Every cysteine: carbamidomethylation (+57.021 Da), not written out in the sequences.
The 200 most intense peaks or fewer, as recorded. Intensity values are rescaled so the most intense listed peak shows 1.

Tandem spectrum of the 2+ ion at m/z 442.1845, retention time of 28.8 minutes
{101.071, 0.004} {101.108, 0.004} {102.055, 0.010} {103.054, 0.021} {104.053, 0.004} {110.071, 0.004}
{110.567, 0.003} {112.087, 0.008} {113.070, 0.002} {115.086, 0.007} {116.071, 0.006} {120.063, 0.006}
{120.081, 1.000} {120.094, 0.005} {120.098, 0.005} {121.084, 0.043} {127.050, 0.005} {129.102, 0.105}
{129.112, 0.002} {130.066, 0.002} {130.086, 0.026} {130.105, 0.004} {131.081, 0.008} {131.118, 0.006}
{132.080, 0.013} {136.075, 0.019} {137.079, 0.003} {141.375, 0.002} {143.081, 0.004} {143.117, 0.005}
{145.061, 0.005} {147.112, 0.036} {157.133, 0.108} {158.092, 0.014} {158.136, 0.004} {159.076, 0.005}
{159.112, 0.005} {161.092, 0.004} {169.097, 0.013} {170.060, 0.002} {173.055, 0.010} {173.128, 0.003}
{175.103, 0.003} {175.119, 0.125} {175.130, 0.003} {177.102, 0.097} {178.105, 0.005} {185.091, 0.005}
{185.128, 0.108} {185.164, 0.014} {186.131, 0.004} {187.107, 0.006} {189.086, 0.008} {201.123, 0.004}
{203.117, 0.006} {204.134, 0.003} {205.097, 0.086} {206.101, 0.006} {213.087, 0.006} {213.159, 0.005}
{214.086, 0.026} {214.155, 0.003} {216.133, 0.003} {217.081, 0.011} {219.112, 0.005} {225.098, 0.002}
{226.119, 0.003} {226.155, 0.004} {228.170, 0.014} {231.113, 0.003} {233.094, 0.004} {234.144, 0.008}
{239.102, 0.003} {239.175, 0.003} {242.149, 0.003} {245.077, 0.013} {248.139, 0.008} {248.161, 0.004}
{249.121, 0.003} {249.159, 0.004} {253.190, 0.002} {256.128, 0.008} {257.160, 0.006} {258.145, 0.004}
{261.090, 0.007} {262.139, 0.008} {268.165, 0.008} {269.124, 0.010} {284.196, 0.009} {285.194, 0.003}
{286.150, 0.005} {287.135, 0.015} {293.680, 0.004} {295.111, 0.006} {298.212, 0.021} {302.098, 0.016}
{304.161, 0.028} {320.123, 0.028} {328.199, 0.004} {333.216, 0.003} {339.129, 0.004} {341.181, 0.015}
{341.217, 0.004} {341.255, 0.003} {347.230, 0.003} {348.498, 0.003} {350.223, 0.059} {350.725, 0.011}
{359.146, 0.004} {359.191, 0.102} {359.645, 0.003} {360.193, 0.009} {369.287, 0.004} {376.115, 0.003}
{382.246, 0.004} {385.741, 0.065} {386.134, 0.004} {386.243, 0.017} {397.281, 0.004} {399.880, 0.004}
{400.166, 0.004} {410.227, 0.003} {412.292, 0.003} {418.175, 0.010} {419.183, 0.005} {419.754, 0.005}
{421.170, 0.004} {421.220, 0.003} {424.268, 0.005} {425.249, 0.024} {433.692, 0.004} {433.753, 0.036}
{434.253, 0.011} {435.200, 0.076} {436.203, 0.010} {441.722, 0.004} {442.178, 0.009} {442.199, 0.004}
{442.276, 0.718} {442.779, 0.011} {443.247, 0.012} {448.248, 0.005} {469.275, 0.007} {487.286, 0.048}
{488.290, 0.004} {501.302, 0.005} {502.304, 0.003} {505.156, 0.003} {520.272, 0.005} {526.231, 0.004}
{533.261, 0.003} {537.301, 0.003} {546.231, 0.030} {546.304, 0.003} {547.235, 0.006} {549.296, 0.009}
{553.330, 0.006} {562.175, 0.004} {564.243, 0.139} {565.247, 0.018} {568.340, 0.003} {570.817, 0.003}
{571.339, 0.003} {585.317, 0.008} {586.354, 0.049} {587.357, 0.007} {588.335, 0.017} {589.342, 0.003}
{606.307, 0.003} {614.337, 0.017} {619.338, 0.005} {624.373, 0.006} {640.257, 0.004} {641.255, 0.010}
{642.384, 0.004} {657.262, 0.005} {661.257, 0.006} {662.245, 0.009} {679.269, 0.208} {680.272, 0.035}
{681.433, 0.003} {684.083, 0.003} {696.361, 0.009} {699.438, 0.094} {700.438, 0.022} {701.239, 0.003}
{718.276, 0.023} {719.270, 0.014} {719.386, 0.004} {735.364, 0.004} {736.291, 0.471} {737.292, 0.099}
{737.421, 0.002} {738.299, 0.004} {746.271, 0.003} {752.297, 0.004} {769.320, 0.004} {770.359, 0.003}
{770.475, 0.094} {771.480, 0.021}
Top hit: FGDEMER
Match probability: 99%
Modifications: none
Backbone bonds with an ion: 6 of 6
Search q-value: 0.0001
Observed mass: 882.354 Da
What each peak is: immonium F (120.081) | y6 (736.291) | y5 (679.269) | y4 (564.243) | y1 (175.119) | y6 isotope (737.292) | a2 (177.102) | b2 (205.097) | y3 (435.200) | immonium F isotope (121.084) | y5 isotope (680.272) | y4-H2O (546.231) | b3 (320.123) | y2 (304.161) | y6-H2O (718.276) | y4 isotope (565.247) | internal GDE (302.098) | y2-NH3 (287.135) | y1-NH3 (158.092) | internal DE (245.077) | internal DE-CO (217.081) | immonium E (102.055) | y3 isotope (436.203) | y3-NH3 (418.175) | internal GD (173.055) | y5-NH3 (662.245) | immonium R-NH3 (112.087) | internal EM (261.090) | y5-H2O (661.257) | b2 isotope (206.101) | y4-H2O isotope (547.235) | internal GD-CO (145.061) | y2-H2O (286.150) | y3-NH3 isotope (419.183) | a2 isotope (178.105) | immonium M (104.053) | y6 2nd isotope (738.299) | internal EM-CO (233.094) | internal DEM (376.115) | internal DEME (505.156) | immonium R (129.112)

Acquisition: Species sampled: Marchantia polymorpha. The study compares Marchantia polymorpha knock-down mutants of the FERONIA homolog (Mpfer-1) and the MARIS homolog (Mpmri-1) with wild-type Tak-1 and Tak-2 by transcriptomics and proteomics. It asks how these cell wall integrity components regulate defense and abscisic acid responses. The sample: run type: fraction series; material: thallus with rhizoids; pooled conditions: Tak-1, Tak-2, Mpfer-1, Mpmri-1; extract: strong cation exchange fractionation; fraction: SCX fraction 7. Proteolysis was carried out with trypsin. MS instrument: Q Exactive Plus | fragmentation: HCD.